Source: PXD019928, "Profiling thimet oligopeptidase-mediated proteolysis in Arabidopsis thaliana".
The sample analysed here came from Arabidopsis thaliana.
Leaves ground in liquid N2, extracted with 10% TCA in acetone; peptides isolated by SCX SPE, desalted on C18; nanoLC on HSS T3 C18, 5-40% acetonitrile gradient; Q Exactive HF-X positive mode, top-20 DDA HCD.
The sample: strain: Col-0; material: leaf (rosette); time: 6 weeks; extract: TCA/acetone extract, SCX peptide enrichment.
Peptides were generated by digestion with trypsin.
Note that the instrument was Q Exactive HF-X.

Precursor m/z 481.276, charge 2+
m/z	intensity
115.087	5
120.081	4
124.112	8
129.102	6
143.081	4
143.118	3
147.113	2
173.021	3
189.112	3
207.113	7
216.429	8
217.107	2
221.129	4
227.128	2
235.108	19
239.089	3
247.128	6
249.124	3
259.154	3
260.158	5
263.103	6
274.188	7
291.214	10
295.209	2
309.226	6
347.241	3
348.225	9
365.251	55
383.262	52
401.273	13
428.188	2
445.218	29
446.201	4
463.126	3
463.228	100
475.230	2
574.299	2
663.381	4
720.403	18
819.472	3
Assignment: AAVGGVNFVK 80%
Observed mass: 960.537 Da
Interpreted peaks:
  115.09 a2
  120.08 imm. F
  129.10 y1-H2O
  143.08 b2
  147.11 y1
  663.38 y6
  720.40 y7
  819.47 y8